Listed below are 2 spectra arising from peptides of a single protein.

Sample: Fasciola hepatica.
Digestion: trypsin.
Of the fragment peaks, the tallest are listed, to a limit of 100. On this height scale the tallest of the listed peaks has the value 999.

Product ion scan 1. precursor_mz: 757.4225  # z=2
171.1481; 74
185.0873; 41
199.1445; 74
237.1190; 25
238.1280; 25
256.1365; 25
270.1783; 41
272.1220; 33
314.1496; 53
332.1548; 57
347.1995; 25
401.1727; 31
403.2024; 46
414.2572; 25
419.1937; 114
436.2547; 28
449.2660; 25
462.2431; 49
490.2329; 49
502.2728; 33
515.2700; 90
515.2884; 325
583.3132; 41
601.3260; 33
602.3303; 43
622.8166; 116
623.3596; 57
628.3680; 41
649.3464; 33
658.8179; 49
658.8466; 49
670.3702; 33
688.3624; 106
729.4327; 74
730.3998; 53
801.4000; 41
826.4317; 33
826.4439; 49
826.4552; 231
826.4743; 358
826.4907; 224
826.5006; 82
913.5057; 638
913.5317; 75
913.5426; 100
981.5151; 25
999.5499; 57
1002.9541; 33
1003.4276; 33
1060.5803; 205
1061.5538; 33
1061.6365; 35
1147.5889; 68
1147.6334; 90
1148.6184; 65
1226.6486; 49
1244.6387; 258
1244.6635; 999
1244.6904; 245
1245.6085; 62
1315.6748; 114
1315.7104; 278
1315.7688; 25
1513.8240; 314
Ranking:
#1 VVAPSFSPTIPAATR 99%
Fragment annotation: a2 = 171.1481, b2 = 199.1445, b3 = 270.1783, y3 = 347.1995, internal PSFS = 419.1937, b5-H2O = 436.2547, y5 = 515.2884, b6-H2O = 583.3132, b6 = 601.3260, y6 = 628.3680, y13-H2O(2+) = 649.3464, b7 = 688.3624, y7 = 729.4327, y8 = 826.4743, y9 = 913.5057, b10 = 999.5499, y10 = 1060.5803, y11 = 1147.5889, y12-H2O = 1226.6486, y12 = 1244.6635, y13 = 1315.7104, prec = 1513.8240

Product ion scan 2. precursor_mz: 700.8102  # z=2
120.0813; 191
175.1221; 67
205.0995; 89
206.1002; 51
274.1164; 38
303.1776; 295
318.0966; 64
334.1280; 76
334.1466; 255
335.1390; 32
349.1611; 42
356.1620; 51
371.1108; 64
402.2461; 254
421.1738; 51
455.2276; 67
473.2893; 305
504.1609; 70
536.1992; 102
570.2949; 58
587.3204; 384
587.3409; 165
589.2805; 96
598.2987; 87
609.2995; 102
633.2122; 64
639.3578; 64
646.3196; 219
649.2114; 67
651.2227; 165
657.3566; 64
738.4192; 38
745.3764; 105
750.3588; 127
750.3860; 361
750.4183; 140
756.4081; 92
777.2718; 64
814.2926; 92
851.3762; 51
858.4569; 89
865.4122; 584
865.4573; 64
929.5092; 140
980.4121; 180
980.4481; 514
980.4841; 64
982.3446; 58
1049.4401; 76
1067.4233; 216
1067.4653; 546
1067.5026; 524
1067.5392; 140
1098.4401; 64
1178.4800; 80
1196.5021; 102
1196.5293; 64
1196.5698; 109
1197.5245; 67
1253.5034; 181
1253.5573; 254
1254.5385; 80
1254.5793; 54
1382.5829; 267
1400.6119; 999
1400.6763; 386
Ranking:
#1 FGESDDYNAVQR 99%
Fragment annotation: immonium F = 120.0813, y1 = 175.1221, b2 = 205.0995, y2 = 303.1776, internal SDD = 318.0966, y3 = 402.2461, b4 = 421.1738, y4 = 473.2893, b5 = 536.1992, y5-NH3 = 570.2949, y5 = 587.3204, b6-H2O = 633.2122, b6 = 651.2227, y6 = 750.3860, b7 = 814.2926, y7 = 865.4122, y8 = 980.4481, b9-NH3 = 982.3446, y9 = 1067.4653, b10 = 1098.4401, y10 = 1196.5293, y10 isotope = 1197.5245, y11 = 1253.5573, prec = 1400.6119

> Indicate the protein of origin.
Gamma-soluble NSF attachment protein (D915_000960, A0A4E0RXQ2).

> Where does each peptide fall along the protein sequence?
FGESDDYNAVQR (241-252), VVAPSFSPTIPAATR (311-325).

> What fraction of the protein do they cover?
27 of 357 residues covered (8%).